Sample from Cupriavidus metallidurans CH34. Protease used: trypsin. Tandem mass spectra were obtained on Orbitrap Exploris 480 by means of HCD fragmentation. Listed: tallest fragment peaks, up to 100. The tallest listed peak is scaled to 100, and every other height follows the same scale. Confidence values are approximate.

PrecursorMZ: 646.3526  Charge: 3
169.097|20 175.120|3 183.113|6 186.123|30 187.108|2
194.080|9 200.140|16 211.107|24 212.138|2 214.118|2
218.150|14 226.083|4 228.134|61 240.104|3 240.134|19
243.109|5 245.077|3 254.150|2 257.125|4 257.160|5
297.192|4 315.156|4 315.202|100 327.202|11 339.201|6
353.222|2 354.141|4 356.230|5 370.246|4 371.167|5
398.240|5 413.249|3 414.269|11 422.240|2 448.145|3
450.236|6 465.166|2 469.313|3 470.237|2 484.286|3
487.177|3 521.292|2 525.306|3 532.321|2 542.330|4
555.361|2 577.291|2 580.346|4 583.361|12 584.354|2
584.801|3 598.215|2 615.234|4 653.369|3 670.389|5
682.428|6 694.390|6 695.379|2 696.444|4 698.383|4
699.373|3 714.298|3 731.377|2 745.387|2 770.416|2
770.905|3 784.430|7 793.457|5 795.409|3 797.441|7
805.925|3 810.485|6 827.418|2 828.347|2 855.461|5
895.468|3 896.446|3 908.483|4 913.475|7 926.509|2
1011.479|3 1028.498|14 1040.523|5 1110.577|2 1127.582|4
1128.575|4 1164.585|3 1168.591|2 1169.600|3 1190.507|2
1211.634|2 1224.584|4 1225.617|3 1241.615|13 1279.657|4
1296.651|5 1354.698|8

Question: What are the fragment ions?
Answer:
m/z 218.15: y2
m/z 315.20: y3
m/z 414.27: y4
m/z 542.33: y5
m/z 670.39: y6
m/z 784.43: y7
m/z 913.48: y8
m/z 1028.50: y9
m/z 1127.58: y10
m/z 1241.62: y11
m/z 1354.70: y12
m/z 770.42: y13 2+
m/z 805.93: y14 2+
m/z 855.46: y15 2+
m/z 228.13: b2
m/z 327.20: b3
m/z 398.24: b4
m/z 583.36: b5
m/z 696.44: b6
m/z 810.49: b7
m/z 297.19: y3-H2O
m/z 525.31: y5-NH3
m/z 653.37: y6-NH3
m/z 895.47: y8-H2O
m/z 896.45: y8-NH3
m/z 1011.48: y9-NH3
m/z 1224.58: y11-NH3
m/z 211.11: b2-NH3
m/z 793.46: b7-NH3
m/z 200.14: a2
m/z 370.25: a4
m/z 555.36: a5
m/z 169.10: int PA
m/z 186.12: int NV-CO
m/z 214.12: int NV
m/z 243.11: int NQ
m/z 245.08: int DE
m/z 257.13: int QQ
m/z 257.16: int AK[Carbamidomethyl]
m/z 356.23: int VAK[Carbamidomethyl]
m/z 371.17: int NQQ
m/z 413.25: int K[Carbamidomethyl]IN
m/z 469.31: int VAK[Carbamidomethyl]I
m/z 470.24: int NQQV
m/z 484.29: int QVAK[Carbamidomethyl]
m/z 487.18: int DENQ

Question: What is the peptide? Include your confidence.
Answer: {"VQVAK[Carbamidomethyl]INVDENQQVPAK": 0.90}

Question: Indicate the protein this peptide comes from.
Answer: Thioredoxin (trxA, Q1LLG3), residues 54 to 70.

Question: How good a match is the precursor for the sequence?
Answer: The computed m/z is 646.3532; the error is therefore -0.9 ppm.

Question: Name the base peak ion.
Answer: m/z 315.202: y3, the last 3 residues (PAK), charge 1+.